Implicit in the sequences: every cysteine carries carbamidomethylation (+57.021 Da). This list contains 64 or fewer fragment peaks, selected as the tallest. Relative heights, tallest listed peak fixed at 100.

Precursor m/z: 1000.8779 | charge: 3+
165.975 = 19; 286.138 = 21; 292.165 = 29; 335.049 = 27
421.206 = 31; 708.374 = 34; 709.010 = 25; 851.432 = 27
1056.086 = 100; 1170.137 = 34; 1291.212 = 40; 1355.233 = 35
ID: YKELQDIIAILGLDELSEEDRLVVAR
Probability: 0.60
Annotated peaks: 286.138 (int(GLD)), 292.165 (b2), 421.206 (b3), 708.374 (y12++), 1056.086 (y19++), 1170.137 (y21++), 1355.233 (y24++)

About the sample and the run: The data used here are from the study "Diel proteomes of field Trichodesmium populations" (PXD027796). Recorded for this sample: organism: Trichodesmium; material: colonies of mixed morphology; setting: open ocean surface, subtropical Atlantic; extract: SDS protein extract, tryptic digest. The peptides result from digestion with trypsin. Instrument of acquisition: Q Exactive HF.